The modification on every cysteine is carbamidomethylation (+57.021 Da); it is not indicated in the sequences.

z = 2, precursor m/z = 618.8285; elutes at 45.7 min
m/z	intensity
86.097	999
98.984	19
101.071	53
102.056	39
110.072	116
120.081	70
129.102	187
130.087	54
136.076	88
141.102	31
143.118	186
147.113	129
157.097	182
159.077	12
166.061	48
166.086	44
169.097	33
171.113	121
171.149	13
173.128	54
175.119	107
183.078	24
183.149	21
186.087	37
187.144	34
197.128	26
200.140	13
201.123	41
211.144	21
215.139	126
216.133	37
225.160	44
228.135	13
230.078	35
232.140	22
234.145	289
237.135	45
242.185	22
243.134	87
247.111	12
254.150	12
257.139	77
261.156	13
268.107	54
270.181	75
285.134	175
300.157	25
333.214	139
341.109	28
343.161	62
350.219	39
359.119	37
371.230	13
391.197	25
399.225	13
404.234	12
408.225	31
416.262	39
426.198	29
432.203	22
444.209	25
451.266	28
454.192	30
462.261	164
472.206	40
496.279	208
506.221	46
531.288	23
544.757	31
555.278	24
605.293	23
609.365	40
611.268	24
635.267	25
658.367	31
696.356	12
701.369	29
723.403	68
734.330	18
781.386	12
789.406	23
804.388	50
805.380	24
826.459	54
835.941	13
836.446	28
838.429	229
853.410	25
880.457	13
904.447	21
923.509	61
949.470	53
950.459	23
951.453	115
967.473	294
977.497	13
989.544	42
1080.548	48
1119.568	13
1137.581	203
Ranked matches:
1. VGLEDNIYVSK, very strong
Modified residues: none; Theoretical neutral mass: 1235.6398 Da; Precursor mass error: +2.2 ppm; Explained intensity: 64%; Bond coverage: 10 of 10; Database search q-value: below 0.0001; Taxon: Myxococcus xanthus; Precursor neutral mass: 1235.642 Da
Fragment matches:
  86.097 Imm-L/I
  967.473 y8
  234.145 y2
  838.429 y7
  496.279 y4
  1137.581 y10
  129.102 a2
  143.118 int(GL-CO)
  157.097 b2
  333.214 y3
  147.113 y1
  215.139 int(LE-CO)
  171.113 int(GL)
  136.076 Imm-Y
  243.134 int(LE)
  270.181 b3
  723.403 y6
  343.161 int(DNI)
  130.087 y1-NH3
  949.470 y8-H2O
  1080.548 y9
  506.221 int(DNIY)
  472.206 int(LEDN)
  609.365 y5
  102.056 Imm-E
  216.133 y2-H2O
  359.119 int(EDN)
  230.078 int(DN)
  341.109 int(EDN-H2O)
  391.197 int(NIY)
  300.157 int(GLE)
  611.268 b6-NH3
  242.185 a3
  904.447 b8
  228.135 int(NI)
  371.230 a4
  200.140 int(NI-CO)
  1119.568 y10-H2O
  399.225 b4

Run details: Material from Myxococcus xanthus DK 1622 was analysed. The sample: strain: DK1622 derivative. enzyme=trypsin. Instrument = Q Exactive.